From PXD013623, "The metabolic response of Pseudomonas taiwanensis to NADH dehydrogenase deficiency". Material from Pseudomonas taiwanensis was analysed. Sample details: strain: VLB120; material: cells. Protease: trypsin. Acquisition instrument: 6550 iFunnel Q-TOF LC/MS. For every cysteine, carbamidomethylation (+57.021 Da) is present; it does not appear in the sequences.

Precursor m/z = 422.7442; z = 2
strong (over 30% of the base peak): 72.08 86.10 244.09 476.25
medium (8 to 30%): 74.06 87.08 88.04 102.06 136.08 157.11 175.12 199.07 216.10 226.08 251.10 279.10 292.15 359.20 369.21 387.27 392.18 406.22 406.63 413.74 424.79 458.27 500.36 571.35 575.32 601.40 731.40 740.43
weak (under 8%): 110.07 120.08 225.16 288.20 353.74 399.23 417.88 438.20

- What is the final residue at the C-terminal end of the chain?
  Arginine [R].

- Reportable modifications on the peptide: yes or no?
  No, none to report.

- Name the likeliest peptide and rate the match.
  NETIVLR
Probability correct: 98%

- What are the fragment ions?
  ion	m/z
imm V	72.08
imm T	74.06
imm L/I	86.10
imm E	102.06
y1	175.12
a2	216.10
b2-H2O	226.08
b2	244.09
y2	288.20
y3	387.27
prec-H2O 2+	413.74
y4	500.36
y5	601.40

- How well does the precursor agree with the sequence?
  The calculated m/z is 422.7480, so the error is -9.0 ppm.

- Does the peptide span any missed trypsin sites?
  Missed cleavages: none.